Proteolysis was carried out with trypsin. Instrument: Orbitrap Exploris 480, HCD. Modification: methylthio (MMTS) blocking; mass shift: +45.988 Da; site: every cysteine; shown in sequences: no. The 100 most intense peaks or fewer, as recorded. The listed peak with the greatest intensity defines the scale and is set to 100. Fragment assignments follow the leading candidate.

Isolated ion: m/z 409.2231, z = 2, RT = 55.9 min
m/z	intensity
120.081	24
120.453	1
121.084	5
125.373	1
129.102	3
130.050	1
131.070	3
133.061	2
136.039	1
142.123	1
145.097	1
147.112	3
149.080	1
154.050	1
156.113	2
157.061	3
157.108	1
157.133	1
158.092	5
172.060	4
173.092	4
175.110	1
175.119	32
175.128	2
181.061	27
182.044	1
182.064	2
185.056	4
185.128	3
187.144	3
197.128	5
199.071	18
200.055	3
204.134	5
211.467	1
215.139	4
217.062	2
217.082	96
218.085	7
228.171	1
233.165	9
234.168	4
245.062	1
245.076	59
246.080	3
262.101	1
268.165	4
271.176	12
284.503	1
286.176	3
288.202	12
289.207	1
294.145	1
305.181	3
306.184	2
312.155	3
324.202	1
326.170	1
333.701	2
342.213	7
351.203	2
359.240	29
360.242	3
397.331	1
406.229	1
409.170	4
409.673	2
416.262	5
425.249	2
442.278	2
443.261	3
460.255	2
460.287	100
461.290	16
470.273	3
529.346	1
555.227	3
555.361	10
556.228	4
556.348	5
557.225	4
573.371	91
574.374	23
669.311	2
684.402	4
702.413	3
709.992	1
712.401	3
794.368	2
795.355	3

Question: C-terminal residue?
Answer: R, arginine.

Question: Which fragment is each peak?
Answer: 175.12 -> y1 | 288.20 -> y2 | 359.24 -> y3 | 460.29 -> y4 | 573.37 -> y5 | 702.41 -> y6 | 245.08 -> b2 | 157.11 -> y1-H2O | 158.09 -> y1-NH3 | 271.18 -> y2-NH3 | 342.21 -> y3-NH3 | 442.28 -> y4-H2O | 443.26 -> y4-NH3 | 555.36 -> y5-H2O | 556.35 -> y5-NH3 | 684.40 -> y6-H2O | 217.08 -> a2 | 145.10 -> int. TA-CO | 157.13 -> int. AL-CO | 173.09 -> int. TA | 185.13 -> int. AL | 187.14 -> int. LT-CO | 197.13 -> int. LT-H2O | 215.14 -> int. LT | 268.17 -> int. LTA-H2O | 286.18 -> int. LTA | 218.09 -> a2 iso1 | 246.08 -> b2 iso1 | 289.21 -> y2 iso1 | 360.24 -> y3 iso1 | 461.29 -> y4 iso1 | 574.37 -> y5 iso1

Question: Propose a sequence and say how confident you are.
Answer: DELTALR
How sure: secure

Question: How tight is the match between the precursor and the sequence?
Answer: Computed m/z 409.2243, giving -3.0 ppm error.

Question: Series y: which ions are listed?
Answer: y1, y2, y3, y4, y5 and y6.